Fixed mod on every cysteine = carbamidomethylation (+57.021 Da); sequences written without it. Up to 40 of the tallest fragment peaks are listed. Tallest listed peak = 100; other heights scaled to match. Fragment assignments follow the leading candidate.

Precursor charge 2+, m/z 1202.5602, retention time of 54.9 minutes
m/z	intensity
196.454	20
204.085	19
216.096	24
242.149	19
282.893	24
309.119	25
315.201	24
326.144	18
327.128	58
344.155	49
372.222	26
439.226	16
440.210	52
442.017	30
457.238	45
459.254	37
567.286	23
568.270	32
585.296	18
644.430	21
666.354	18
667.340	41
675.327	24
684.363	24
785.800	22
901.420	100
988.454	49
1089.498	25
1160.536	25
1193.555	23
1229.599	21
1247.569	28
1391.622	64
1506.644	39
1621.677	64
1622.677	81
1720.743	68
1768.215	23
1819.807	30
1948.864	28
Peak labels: b2 = 216.096, internal-QL = 242.149, y3 = 315.201, b3-H2O = 326.144, b3-NH3 = 327.128, b3 = 344.155, y4 = 372.222, b4-H2O = 439.226, b4-NH3 = 440.210, b4 = 457.238, y5 = 459.254, b5-H2O = 567.286, b5-NH3 = 568.270, b5 = 585.296, b6-H2O = 666.354, b6-NH3 = 667.340, y7 = 675.327, b6 = 684.363, y9 = 901.420, y10 = 988.454, y11 = 1089.498, y12 = 1160.536, p-H2O++ = 1193.555, y13 = 1247.569, y15 = 1391.622, y16 = 1506.644, y17 = 1621.677, y17 iso1 = 1622.677, y18 = 1720.743, y19 = 1819.807
Call: QSQLQVVDDGSSATSPESESGPAK (0.99)
Modified residues: none
Chemical formula: C97H158N28O43
Calculated monoisotopic mass: 2403.1038 Da
Protein match: Dynactin subunit 1 (DCTN1, A0A671VPS1)
Taxon: Sparus aurata
Precursor neutral mass: 2403.106 Da

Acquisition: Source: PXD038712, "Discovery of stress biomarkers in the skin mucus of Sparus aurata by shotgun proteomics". The sample under study is from Sparus aurata. Experimental condition: material: skin mucus; treatment: repeated net-handling. For digestion, trypsin was used. Run on Q Exactive.